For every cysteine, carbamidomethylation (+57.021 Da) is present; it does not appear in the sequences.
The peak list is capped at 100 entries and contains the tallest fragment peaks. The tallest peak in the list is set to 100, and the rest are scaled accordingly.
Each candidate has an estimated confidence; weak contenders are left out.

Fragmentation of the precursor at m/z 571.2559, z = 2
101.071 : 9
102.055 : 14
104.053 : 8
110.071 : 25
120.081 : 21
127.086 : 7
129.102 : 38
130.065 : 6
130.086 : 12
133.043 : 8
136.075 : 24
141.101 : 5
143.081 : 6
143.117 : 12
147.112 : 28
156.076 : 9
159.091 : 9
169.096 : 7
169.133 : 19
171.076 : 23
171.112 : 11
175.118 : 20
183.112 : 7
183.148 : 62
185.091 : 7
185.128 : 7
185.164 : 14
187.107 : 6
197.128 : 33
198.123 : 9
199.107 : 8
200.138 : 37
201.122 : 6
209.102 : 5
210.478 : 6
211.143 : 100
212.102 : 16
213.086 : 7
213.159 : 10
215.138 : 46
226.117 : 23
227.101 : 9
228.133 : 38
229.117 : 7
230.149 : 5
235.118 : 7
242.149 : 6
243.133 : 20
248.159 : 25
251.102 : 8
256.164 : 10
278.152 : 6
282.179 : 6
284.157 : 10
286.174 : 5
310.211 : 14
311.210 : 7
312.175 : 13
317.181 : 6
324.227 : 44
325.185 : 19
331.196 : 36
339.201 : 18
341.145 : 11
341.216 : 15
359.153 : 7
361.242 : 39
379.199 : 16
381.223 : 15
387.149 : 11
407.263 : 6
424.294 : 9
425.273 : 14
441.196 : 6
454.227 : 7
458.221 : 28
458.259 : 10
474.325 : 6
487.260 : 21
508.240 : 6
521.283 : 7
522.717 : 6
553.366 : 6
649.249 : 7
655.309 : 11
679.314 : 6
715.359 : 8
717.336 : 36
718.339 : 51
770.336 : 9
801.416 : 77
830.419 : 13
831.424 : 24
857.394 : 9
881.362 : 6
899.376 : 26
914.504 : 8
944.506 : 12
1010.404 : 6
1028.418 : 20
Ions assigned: 102.055 -> E immonium; 104.053 -> M immonium; 120.081 -> F immonium; 129.102 -> y1-H2O; 130.086 -> y1-NH3; 147.112 -> y1; 215.138 -> a2; 243.133 -> b2; 278.152 -> y2; 379.199 -> y3; 508.240 -> y4; 655.309 -> y5; 770.336 -> y6; 881.362 -> y7-H2O; 899.376 -> y7; 1010.404 -> y8-H2O; 1028.418 -> y8
First choice: IEEDFETMK (prob. 99%)
Mods: none; Mass error: -3.2 ppm; Share of listed intensity explained: 18%; Bond coverage: 8 of 8; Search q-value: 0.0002; Protein: 60S ribosomal protein L3-like (LOC116289539, A0A6P8HIE7); Residues: 146-154; Residues the ladder does not order: none

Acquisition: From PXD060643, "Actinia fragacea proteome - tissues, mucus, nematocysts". The sample analysed here came from Actinia fragacea. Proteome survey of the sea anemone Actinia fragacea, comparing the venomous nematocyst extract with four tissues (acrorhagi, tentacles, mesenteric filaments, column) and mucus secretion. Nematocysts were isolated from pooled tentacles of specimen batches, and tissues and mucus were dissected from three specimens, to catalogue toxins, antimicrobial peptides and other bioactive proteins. Sample conditions: extract: SDT buffer protein extract, trypsin digest. Digestion protease: trypsin. Acquisition: HCD on Q Exactive HF.